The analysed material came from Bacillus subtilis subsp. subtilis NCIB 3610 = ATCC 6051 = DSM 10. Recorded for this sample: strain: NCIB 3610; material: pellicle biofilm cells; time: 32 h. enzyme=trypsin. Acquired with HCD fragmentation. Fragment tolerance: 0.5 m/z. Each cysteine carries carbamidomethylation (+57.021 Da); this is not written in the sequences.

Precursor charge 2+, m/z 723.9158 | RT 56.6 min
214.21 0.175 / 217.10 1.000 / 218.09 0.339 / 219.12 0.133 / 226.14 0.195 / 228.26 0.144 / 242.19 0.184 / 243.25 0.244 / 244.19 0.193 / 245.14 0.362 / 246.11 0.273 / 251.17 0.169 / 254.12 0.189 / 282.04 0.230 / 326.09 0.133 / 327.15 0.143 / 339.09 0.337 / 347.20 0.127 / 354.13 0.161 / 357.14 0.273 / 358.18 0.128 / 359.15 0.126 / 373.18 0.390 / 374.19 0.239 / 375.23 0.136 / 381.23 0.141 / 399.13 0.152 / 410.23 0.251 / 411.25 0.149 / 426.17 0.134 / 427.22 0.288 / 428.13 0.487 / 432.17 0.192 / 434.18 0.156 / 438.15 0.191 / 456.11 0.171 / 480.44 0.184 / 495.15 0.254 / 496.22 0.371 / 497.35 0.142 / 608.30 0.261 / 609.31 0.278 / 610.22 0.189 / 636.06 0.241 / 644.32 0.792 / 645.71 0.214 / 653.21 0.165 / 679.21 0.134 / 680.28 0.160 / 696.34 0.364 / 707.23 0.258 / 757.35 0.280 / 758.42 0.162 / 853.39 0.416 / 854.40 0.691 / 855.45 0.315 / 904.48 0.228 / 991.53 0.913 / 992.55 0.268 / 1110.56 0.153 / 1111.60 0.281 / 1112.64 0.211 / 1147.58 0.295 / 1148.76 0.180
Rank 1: EGLGVSFLPLSTVK
How sure: confident, 99%
Modified residues: none
Precursor error: +2.8 ppm
Backbone bonds with an ion: 9 of 13
Organism: Bacillus subtilis
Precursor neutral mass: 1445.817 Da
Order not shown by the fragments: E1-L3, P9-L10, V13-K14
Labelled peaks:
991.53,y9
644.32,y6
496.22,y9++
339.09,b4-H2O
1147.58,y11
757.35,y7
246.11,y2
357.14,b4
992.55,y9 13C
282.04,b3-H2O
904.48,y8
438.15,b5-H2O
1148.76,y11 13C
456.11,b5
758.42,y7 13C
434.18,y4
347.20,y3